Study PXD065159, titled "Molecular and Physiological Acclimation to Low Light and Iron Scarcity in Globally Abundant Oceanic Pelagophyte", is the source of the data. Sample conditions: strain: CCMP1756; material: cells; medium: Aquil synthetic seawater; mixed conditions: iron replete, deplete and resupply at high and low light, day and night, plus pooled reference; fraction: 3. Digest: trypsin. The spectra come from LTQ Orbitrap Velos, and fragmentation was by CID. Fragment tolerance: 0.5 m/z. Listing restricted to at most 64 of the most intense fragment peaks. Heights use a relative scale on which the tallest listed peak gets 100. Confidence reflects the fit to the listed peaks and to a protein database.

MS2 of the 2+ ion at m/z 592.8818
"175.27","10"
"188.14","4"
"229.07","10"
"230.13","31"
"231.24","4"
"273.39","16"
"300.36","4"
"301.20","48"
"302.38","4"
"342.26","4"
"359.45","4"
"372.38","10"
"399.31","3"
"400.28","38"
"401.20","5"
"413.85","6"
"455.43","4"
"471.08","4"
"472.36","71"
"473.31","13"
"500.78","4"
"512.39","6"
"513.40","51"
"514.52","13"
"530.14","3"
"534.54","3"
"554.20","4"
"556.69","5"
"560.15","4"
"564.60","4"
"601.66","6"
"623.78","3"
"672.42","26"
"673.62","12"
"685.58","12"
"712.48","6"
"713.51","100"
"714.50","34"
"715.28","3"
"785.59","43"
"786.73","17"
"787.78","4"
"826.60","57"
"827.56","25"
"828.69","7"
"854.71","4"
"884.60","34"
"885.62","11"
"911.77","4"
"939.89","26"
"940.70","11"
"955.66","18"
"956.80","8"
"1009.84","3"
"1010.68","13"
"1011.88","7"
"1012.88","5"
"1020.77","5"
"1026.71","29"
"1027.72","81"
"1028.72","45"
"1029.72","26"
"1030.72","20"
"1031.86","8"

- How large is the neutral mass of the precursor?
  Evaluating 2 × (m/z − 1.00728) gives 1183.749 Da.

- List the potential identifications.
  [TMT6plex]-AVLAELLAR (prob. 99%)

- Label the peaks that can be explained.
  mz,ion
175.27,y1
229.07,y2-17
273.39,a1
301.20,b1
342.26,y3-17
372.38,a2
400.28,b2
401.20,b2 isotope
455.43,y4-17
472.36,y4
473.31,y4 isotope
513.40,b3
514.52,b3 isotope
672.42,y6
713.51,b5
714.50,b5 isotope
785.59,y7
786.73,y7 isotope
826.60,b6
827.56,b6 isotope
884.60,y8
885.62,y8 isotope
1010.68,b8

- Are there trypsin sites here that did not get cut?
  Count: 0.

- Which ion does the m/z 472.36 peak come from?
  The ion y4 gives the peak at m/z 472.36; it corresponds to the last 4 residues (LLAR), charge 1+.

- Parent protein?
  histidine--tRNA ligase (PECAL_4P27200, A0A8J2SWN3), residues 216 to 224.

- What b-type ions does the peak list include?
  b1, b2, b3, b5, b6 and b8.